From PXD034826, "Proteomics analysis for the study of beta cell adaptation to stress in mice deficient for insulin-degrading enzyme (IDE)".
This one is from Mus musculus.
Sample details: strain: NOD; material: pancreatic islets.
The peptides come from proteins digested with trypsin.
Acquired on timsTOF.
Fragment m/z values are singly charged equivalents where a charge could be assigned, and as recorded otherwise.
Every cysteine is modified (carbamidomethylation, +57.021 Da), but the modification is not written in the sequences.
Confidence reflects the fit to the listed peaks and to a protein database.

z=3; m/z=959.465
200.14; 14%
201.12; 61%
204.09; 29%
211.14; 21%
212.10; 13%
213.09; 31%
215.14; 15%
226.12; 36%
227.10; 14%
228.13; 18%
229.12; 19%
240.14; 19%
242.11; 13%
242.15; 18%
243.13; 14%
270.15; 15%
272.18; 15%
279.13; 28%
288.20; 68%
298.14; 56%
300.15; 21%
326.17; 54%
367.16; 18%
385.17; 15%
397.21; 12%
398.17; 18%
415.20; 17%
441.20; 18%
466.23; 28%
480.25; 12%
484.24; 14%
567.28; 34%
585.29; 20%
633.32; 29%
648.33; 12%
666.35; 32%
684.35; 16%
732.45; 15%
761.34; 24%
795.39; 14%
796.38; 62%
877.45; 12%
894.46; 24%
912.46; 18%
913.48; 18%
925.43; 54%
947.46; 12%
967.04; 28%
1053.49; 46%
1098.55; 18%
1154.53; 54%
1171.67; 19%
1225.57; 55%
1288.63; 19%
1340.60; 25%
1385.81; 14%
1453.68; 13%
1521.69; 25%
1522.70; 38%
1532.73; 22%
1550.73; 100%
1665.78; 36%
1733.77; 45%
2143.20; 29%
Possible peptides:
1. EVPAESVTVWIDPLDATQEYTEDLR [very strong, 98%]
Bond coverage: 14 of 24
Organism: Mus musculus
Measured neutral mass: 2875.373 Da
Labelled peaks: 1550.73 -> y(13), 288.20 -> y(2), 796.38 -> y(6), 201.12 -> a(2), 298.14 -> int. PAE, 1225.57 -> y(10), 1154.53 -> y(9), 925.43 -> y(7), 326.17 -> b(3), 1053.49 -> y(8), 213.09 -> int. DP, 633.32 -> y(5), 1340.60 -> y(11), 894.46 -> b(9)-18, 1532.73 -> y(13)-18, 211.14 -> int. PL, 300.15 -> int. LDA, 585.29 -> int. PAESVT, 229.12 -> b(2), 1098.55 -> b(10), 441.20 -> int. DPLD, 415.20 -> int. WID, 385.17 -> int. PAES, 484.24 -> int. PAESV, 795.39 -> b(8)-18, 1453.68 -> y(12), 397.21 -> b(4)